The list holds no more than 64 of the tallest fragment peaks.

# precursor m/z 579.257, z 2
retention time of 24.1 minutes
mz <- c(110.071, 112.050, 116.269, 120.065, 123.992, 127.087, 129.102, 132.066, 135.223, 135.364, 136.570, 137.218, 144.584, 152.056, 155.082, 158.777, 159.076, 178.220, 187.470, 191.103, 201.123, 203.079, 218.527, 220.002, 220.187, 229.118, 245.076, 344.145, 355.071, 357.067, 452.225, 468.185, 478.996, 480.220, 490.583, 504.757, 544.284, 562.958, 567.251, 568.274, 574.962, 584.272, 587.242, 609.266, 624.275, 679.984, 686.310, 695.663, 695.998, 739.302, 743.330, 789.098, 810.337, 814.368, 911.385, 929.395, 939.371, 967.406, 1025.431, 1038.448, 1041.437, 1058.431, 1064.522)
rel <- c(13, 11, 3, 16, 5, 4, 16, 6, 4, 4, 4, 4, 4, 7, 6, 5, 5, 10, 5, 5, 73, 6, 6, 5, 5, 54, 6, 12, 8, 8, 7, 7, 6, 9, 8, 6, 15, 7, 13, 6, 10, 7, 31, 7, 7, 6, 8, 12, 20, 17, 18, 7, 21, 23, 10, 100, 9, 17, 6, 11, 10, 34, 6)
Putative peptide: VEDAGVHSGDAT
Confidence: 0.99
PTMs: none
Calculated monoisotopic mass: 1156.4996 Da
Matched intensity: 54%
Stretches of unproven order: H7-D10
Peak labels: 120.07 is y(1), 191.10 is y(2), 587.24 is y(6), 686.31 is y(7), 743.33 is y(8), 814.37 is y(9), 929.40 is y(10), 1058.43 is y(11), 229.12 is b(2), 344.15 is b(3), 967.41 is b(10), 1038.45 is b(11), 911.39 is y(10)-H2O, 201.12 is a(2), 245.08 is int ED, 110.07 is immonium H

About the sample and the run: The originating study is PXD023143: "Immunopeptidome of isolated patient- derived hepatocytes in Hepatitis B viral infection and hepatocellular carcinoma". Biological source: Homo sapiens. Recorded for this sample: extract: HLA-I bound peptides (immunoprecipitation). Protease digestion: not performed. The peptide ions were fragmented by HCD; the mass spectrometer was Orbitrap Fusion Lumos.